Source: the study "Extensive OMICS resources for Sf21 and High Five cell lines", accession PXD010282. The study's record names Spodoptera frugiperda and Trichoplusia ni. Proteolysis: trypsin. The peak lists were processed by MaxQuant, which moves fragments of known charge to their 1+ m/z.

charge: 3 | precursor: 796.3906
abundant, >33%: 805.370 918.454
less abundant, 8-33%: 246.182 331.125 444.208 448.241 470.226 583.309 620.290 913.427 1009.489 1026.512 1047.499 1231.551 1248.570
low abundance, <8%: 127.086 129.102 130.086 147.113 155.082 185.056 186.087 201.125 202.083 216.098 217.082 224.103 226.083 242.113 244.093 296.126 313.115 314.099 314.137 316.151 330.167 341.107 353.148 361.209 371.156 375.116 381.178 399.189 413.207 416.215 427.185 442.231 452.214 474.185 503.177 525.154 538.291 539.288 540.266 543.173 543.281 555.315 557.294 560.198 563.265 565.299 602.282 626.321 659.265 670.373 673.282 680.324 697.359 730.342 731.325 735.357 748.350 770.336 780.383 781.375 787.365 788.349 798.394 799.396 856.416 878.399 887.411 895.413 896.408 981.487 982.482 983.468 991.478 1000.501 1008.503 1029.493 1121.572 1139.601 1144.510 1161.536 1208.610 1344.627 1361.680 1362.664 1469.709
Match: GPSEVINTDIISNEIGQGDSDVK
Match probability: 99%
Close rivals: none
Molecular formula: C99H163N27O41 | Calculated mass: 2386.1500 Da | Precursor mass error: -0.0 ppm | Share of listed intensity explained: 86% | Backbone bonds with an ion: 21 of 22 | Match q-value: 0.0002 | From protein: Protein arginine N-methyltransferase (LOC113492573, A0A7E5VC63) | Species: Trichoplusia ni | Stretches of unproven order: G1-P2
Labelled peaks: [(127.086, "a2"), (129.102, "y1-H2O"), (130.086, "y1-NH3"), (147.113, "y1"), (155.082, "b2"), (186.087, "int. GQ"), (201.125, "int. IS"), (202.083, "int. SN"), (216.098, "int. NT"), (217.082, "int. SE"), (224.103, "b3-H2O"), (226.083, "int. NE-H2O"), (242.113, "b3"), (244.093, "int. NE"), (246.182, "y2"), (296.126, "int. PSE-H2O"), (313.115, "int. NTD-H2O"), (314.137, "int. PSE"), (316.151, "int. SEV"), (330.167, "int. TDI"), (331.125, "int. NTD"), (353.148, "b4-H2O"), (361.209, "y3"), (371.156, "b4"), (375.116, "int. GDSD"), (413.207, "int. PSEV"), (442.231, "a5"), (444.208, "int. INTD"), (448.241, "y4"), (452.214, "b5-H2O"), (470.226, "b5"), (555.315, "a6"), (563.265, "y5"), (565.299, "b6-H2O"), (583.309, "b6"), (602.282, "y6-H2O"), (620.290, "y6"), (680.324, "b7-NH3"), (697.359, "b7"), (730.342, "y7-H2O"), (731.325, "y7-NH3"), (748.350, "y7"), (780.383, "b8-H2O"), (781.375, "b8-NH3"), (787.365, "y8-H2O"), (788.349, "y8-NH3"), (798.394, "b8"), (805.370, "y8"), (895.413, "b9-H2O"), (896.408, "b9-NH3"), (913.427, "b9"), (918.454, "y9"), (1000.501, "y19-NH3^2+"), (1008.503, "b10-H2O"), (1009.489, "b10-NH3"), (1026.512, "b10"), (1029.493, "y10-H2O"), (1047.499, "y10"), (1139.601, "b11"), (1144.510, "y11-NH3"), (1161.536, "y11"), (1208.610, "b12-H2O"), (1231.551, "y12-NH3"), (1248.570, "y12"), (1344.627, "y13-NH3"), (1469.709, "b14")]